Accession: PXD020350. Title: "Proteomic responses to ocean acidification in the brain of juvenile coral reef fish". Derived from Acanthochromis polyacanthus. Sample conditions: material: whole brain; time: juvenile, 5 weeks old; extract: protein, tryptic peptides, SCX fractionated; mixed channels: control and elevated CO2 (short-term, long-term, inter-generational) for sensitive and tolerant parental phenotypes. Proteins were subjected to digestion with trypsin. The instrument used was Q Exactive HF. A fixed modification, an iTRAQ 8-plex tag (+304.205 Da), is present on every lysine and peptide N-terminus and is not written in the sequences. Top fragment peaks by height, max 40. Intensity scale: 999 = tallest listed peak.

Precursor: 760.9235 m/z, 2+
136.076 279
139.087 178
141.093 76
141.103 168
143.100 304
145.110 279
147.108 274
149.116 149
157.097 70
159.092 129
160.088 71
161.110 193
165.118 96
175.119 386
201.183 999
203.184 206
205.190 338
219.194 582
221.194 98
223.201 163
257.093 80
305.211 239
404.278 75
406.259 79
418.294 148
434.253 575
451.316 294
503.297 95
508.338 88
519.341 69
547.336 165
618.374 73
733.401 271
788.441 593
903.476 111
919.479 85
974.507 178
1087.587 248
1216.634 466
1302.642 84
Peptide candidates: {"ELADWVTNLR": "99%"}
Formula: C61[13C]7H109N18[15N]O20
Theoretical neutral mass: 1519.8301 Da
Precursor error: +1.5 ppm
Share of listed intensity explained: 36%
Neutral mass: 1519.832 Da
Order not shown by the fragments: T7-L9
Labelled peaks: 175.119 = y1; 503.297 = y4; 788.441 = y6; 903.476 = y7; 974.507 = y8; 1087.587 = y9; 434.253 = b1; 547.336 = b2; 618.374 = b3; 733.401 = b4; 919.479 = b5; 406.259 = a1; 519.341 = a2; 159.092 = imm W; 305.211 = whole tag